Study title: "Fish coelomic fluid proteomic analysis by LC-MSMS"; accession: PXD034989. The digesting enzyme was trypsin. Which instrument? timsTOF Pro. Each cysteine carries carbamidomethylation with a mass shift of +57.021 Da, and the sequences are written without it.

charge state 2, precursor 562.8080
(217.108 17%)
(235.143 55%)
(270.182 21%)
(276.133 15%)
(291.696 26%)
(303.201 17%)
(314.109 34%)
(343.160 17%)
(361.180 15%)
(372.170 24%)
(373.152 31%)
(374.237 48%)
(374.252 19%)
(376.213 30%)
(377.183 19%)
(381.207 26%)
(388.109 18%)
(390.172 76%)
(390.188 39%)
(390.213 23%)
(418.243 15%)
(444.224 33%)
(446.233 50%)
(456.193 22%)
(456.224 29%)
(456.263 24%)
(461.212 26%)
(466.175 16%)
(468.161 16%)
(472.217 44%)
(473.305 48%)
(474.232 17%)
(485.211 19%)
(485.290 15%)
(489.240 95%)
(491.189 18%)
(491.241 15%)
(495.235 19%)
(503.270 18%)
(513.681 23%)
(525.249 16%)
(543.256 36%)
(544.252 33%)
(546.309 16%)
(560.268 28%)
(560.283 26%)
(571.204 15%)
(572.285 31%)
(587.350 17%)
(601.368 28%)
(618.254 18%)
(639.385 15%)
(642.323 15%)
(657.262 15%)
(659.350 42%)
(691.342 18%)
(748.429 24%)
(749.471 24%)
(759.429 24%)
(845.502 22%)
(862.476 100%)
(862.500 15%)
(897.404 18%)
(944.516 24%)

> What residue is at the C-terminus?
The residue is lysine (K).

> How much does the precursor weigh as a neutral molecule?
1123.601 Da, which is the difference m/z − 1.00728 multiplied by 2.

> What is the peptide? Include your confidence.
1) YVNFQVAVGK (confidence 99%)

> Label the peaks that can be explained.
303.201 = y3, 374.237 = y4, 473.305 = y5, 601.368 = y6, 748.429 = y7, 862.476 = y8, 377.183 = b3, 944.516 = y9-NH3, 235.143 = a2, 270.182 = int VAV, 489.240 = int VNFQ

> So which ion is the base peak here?
The ion observed at m/z 862.476 is y8. It represents the last 8 residues (NFQVAVGK), charge 1+.

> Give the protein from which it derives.
Protein Z, vitamin K-dependent plasma glycoprotein a (LOC110511683, A0A8C7T3B6, Oncorhynchus mykiss), residues 249 to 258; it is shared, with other genes numbering 3.